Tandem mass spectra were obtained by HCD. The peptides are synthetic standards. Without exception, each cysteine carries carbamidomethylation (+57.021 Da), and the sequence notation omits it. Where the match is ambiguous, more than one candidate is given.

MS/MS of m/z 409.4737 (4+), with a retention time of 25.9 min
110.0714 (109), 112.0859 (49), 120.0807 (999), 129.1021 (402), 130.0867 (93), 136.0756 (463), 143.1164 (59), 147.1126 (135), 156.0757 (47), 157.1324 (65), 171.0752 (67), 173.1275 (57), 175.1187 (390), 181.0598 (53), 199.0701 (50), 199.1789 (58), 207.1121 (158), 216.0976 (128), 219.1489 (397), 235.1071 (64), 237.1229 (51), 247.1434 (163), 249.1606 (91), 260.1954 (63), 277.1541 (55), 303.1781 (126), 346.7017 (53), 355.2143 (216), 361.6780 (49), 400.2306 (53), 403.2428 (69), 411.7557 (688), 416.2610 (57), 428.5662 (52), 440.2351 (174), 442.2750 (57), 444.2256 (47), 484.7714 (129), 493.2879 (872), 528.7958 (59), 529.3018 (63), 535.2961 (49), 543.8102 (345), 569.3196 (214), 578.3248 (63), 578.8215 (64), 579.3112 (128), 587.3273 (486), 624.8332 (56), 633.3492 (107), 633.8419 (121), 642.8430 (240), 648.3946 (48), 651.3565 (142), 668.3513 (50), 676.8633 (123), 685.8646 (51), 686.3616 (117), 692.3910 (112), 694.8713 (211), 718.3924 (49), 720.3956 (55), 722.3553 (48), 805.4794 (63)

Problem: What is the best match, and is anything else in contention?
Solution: VFSQSTYLIRHQR
Conf.: high, 99%

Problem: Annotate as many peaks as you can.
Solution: 110.0714 -> H immonium, 112.0859 -> R-17 immonium, 120.0807 -> F immonium, 136.0756 -> Y immonium, 175.1187 -> y1, 207.1121 -> internal-FS-28, 216.0976 -> internal-SQ, 219.1489 -> a2, 235.1071 -> internal-FS, 247.1434 -> b2, 249.1606 -> internal-YL-28, 277.1541 -> internal-YL, 303.1781 -> y2, 346.7017 -> y5-17^2+, 355.2143 -> y5^2+, 403.2428 -> y6-17^2+, 411.7557 -> y6^2+, 440.2351 -> y3, 444.2256 -> b4-18, 484.7714 -> y7-17^2+, 493.2879 -> y7^2+, 535.2961 -> y8-17^2+, 543.8102 -> y8^2+, 578.3248 -> y9-18^2+, 578.8215 -> y9-18^2+ isotope, 579.3112 -> y4-17, 587.3273 -> y9^2+, 642.8430 -> y10-17^2+, 651.3565 -> y10^2+, 685.8646 -> y11-18^2+, 686.3616 -> y11-17^2+, 692.3910 -> y5-17, 694.8713 -> y11^2+, 805.4794 -> y6-17

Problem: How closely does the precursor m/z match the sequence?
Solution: The expected m/z is 409.4745, making the error -1.9 ppm.

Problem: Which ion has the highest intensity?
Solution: The peak at m/z 120.0807 comes from F immonium, that is, the immonium ion of phenylalanine.

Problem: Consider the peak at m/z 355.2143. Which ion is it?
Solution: Ion: y5^2+. m/z: 355.2143. Corresponds to the last 5 residues (IRHQR), charge 2+.

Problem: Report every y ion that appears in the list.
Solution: y1, y2, y3, y5, y6, y7, y8, y9, y10 and y11.